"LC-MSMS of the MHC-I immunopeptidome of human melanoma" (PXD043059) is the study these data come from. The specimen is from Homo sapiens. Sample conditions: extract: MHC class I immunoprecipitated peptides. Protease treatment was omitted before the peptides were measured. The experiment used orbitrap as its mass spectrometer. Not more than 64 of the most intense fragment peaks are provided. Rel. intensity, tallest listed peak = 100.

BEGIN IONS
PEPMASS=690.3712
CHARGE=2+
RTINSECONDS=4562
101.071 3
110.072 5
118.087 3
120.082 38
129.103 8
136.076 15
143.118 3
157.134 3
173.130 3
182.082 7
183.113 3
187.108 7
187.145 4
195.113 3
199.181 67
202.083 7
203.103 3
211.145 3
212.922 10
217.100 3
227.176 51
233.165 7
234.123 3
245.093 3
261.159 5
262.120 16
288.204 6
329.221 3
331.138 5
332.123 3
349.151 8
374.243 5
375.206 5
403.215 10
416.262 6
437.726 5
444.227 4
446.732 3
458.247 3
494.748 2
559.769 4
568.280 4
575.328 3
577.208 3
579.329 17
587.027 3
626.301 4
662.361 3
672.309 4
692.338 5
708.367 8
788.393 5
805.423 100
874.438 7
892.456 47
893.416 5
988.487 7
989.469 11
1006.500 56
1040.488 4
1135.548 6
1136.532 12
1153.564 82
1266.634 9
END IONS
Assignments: imm. Q (101.071); imm. F (120.082); imm. Y (136.076); a2 (199.181); internal NS (202.083); b2 (227.176); internal LF-CO (233.165); internal FN-CO (234.123); internal LF (261.159); internal FN (262.120); y2 (288.204); internal FNS-H2O (331.138); internal FNS (349.151); b3 (374.243); internal LFN (375.206); y6++ (403.215); y3 (416.262); y7-H2O++ (437.726); y7++ (446.732); y8-H2O++ (494.748); y9-H2O++ (568.280); y4 (579.329); y5 (708.367); y6-NH3 (788.393); y6 (805.423); y7-H2O (874.438); y7 (892.456); y8-H2O (988.487); y8-NH3 (989.469); y8 (1006.500); y9-H2O (1135.548); y9-NH3 (1136.532); y9 (1153.564)
Best hit: ILFNSPEYQRL
Reliability: 99%
Other possibilities: none close
PTMs: none; Calculated monoisotopic mass: 1378.7245 Da; Explained intensity: 83%; Bonds covered: 8 of 10; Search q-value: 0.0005; Source protein: Ataxin-3 (ATXN3, P54252); Species: Homo sapiens; Observed mass: 1378.728 Da